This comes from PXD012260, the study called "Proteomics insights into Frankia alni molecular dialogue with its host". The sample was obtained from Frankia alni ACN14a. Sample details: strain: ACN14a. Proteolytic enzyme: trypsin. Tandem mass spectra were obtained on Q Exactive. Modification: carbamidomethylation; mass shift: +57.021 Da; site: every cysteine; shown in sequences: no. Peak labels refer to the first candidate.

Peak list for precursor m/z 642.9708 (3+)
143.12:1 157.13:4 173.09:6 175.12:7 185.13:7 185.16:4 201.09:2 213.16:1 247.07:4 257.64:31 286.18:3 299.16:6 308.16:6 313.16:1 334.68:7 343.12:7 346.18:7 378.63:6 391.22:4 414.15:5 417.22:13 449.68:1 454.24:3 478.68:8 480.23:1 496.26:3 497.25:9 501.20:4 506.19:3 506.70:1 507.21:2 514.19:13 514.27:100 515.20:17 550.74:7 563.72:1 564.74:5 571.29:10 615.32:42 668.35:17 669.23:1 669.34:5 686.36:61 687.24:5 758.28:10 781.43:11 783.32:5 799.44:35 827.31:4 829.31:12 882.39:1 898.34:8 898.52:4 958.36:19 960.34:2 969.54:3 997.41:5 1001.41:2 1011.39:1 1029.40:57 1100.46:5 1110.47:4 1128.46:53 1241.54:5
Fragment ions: y1 = 175.12, y3 = 346.18, y4 = 417.22, y5 = 514.27, y5 2+ = 257.64, y6 = 615.32, y6 2+ = 308.16, y7 = 686.36, y8 = 799.44, y10 = 969.54, b2 = 247.07, b6 = 687.24, b7 = 758.28, b8 = 829.31, b9 = 958.36, b10 = 1029.40, b10 2+ = 515.20, b11 = 1128.46, b11 2+ = 564.74, b12 = 1241.54, y5-NH3 = 497.25, y6-H2O 2+ = 299.16, y7-H2O = 668.35, y7-H2O 2+ = 334.68, y8-H2O = 781.43, y8-H2O 2+ = 391.22, b6-H2O = 669.23, b10-H2O = 1011.39, b10-H2O 2+ = 506.19, a10 = 1001.41, a11 = 1100.46, internal-IA-CO = 157.13, internal-AT = 173.09, internal-IA = 185.13, internal-VI-CO = 185.16, internal-AE = 201.09, internal-VI = 213.16, internal-IAT = 286.18
Proposed peptides:
  MDDSTHAAEAVIATPAGNR (99%)
PTMs: none; Chemical formula: C78H127N25O30S; Explained intensity: 84%; Protein: Polyribonucleotide nucleotidyltransferase (pnp, Q0RDT1); Neutral mass: 1925.891 Da